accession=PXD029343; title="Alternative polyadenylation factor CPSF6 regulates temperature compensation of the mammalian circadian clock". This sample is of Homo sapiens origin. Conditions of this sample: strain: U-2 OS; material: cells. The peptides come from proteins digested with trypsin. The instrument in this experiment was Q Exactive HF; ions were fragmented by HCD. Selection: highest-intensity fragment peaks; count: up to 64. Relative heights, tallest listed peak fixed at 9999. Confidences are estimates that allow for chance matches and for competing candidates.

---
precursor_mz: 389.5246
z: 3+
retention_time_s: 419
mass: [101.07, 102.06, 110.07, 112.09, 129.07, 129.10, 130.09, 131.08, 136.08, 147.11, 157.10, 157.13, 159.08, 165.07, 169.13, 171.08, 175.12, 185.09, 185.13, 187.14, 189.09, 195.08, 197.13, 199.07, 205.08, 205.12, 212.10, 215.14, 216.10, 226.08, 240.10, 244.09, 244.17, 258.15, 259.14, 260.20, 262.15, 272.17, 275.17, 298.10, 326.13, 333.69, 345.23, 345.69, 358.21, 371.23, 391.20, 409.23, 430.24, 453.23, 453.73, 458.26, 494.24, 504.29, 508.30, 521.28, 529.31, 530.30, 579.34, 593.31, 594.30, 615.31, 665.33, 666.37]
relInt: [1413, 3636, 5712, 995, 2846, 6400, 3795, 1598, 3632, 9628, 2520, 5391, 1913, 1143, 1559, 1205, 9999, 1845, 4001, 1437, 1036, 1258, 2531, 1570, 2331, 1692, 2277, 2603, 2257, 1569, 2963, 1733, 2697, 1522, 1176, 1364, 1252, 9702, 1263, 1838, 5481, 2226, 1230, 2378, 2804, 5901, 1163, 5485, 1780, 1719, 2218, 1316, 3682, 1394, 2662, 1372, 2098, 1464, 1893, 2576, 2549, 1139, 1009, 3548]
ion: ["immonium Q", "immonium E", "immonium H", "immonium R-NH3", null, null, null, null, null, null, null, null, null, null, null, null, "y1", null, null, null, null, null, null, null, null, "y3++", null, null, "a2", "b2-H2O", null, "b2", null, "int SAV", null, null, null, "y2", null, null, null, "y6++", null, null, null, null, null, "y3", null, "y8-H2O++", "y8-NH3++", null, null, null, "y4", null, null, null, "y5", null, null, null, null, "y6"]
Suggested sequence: NEQESAVHPR
Assignment confidence: 99%
Not ruled out: none close
Theoretical neutral mass: 1165.5476 Da; Bond coverage: 7 of 9; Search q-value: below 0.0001; Species: Homo sapiens; Residues whose order the peaks leave open: N1-E2, Q3-E4